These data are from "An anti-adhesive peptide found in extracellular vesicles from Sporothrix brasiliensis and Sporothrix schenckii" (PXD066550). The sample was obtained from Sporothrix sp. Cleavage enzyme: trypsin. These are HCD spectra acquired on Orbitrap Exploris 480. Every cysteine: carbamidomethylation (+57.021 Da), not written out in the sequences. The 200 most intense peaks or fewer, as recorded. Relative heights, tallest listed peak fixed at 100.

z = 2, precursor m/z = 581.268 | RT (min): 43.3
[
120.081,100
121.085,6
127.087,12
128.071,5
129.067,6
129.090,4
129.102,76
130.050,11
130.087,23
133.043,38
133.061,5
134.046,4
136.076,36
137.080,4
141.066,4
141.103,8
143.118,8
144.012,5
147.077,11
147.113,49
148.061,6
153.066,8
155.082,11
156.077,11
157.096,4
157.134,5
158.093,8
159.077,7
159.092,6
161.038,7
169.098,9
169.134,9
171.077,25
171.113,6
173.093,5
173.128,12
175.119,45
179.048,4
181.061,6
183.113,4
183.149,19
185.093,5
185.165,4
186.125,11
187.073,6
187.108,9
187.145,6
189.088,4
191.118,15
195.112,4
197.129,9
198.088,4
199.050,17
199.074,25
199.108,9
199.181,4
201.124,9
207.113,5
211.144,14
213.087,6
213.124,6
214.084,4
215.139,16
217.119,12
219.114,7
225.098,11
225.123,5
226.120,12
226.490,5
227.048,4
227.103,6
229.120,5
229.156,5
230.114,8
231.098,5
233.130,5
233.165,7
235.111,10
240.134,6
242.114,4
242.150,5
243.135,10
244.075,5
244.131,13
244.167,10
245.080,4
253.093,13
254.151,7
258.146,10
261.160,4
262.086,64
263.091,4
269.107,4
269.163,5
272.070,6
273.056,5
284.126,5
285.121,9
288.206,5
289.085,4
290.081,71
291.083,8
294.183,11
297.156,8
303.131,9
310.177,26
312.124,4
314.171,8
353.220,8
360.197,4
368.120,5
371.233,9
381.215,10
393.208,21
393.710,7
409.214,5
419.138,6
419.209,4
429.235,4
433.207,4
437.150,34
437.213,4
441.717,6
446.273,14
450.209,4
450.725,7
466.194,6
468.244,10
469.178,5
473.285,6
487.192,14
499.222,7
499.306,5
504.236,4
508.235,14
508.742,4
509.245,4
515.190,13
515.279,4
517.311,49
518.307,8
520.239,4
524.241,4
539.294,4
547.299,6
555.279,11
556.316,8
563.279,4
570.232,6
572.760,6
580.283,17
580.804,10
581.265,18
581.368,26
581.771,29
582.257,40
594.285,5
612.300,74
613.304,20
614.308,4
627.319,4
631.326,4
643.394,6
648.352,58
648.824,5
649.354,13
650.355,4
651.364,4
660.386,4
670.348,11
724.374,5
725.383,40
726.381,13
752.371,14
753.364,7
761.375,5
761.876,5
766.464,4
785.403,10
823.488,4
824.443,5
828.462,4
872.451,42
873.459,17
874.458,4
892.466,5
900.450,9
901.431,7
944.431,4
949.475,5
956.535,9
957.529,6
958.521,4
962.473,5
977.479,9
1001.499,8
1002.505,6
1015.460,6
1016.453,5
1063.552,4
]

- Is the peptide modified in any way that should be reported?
  No modifications to list.

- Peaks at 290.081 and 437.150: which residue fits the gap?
  The observed gap, 147.069, agrees with the residue mass of phenylalanine (F), 147.068.

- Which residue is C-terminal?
  Lysine, written K.

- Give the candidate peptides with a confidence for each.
  CEFIGSSAYK
How sure: firm
Alternative assignments: none

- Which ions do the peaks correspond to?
  147.113 y1 | 310.177 y2 | 381.215 y3 | 468.244 y4 | 555.279 y5 | 612.300 y6 | 725.383 y7 | 872.451 y8 | 1001.499 y9 | 290.081 b2 | 437.150 b3 | 129.102 y1-H2O | 130.087 y1-NH3 | 594.285 y6-H2O | 272.070 b2-H2O | 419.138 b3-H2O | 133.043 a1 | 262.086 a2 | 581.265 p(2+) | 240.134 internal IGS-H2O | 258.146 internal IGS | 303.131 internal GSSA | 120.081 F immonium | 136.076 Y immonium | 121.085 F immonium isotope | 134.046 a1 isotope | 137.080 Y immonium isotope | 263.091 a2 isotope | 291.083 b2 isotope | 613.304 y6 isotope | 614.308 y6 2nd isotope | 726.381 y7 isotope | 873.459 y8 isotope | 874.458 y8 2nd isotope | 1002.505 y9 isotope

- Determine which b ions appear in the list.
  b2 and b3.